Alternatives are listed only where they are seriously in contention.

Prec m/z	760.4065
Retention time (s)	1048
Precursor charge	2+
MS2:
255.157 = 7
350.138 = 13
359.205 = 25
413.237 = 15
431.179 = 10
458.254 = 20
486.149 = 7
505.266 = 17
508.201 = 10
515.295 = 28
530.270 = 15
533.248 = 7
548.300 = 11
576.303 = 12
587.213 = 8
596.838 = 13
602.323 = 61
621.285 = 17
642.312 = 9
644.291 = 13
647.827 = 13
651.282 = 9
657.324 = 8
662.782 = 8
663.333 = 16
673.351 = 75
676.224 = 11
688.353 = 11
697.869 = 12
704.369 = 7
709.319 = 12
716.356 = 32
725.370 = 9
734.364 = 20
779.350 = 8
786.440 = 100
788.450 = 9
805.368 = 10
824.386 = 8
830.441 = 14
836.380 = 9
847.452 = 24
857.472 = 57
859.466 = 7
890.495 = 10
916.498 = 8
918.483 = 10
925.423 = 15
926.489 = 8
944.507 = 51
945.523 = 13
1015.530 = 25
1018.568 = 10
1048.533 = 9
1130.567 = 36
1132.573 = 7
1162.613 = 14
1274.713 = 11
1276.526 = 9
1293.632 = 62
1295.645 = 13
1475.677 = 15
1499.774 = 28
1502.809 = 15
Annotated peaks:
- 359.205: y3
- 515.295: y5
- 602.323: y6
- 673.351: y7
- 786.440: y8
- 530.270: y11++
- 1130.567: y12
- 1293.632: y13
- 734.364: b7
- 847.452: b8
- 918.483: b9
- 716.356: b7-H2O
- 890.495: a9
Possible identities:
1. LIYAASDLASGVPSR | 0.99
Molecular formula: C67H110N18O22 | Monoisotopic mass: 1518.8042 Da | Share of listed intensity explained: 42% | Backbone bonds with an ion: 8 of 14 | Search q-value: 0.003 | Measured neutral mass: 1518.798 Da | Termini: one end was not made by the enzyme

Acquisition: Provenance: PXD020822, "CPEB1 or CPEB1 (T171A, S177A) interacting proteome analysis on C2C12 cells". The biological source of the sample is Mus musculus. Sample details: strain: C2C12; material: myoblast cells; treatment: mVenus antibody immunoprecipitation; time: 48 hours after transfection; medium: DMEM with 10% fetal bovine serum. The proteins underwent trypsin digestion. Spectra from timsTOF Pro.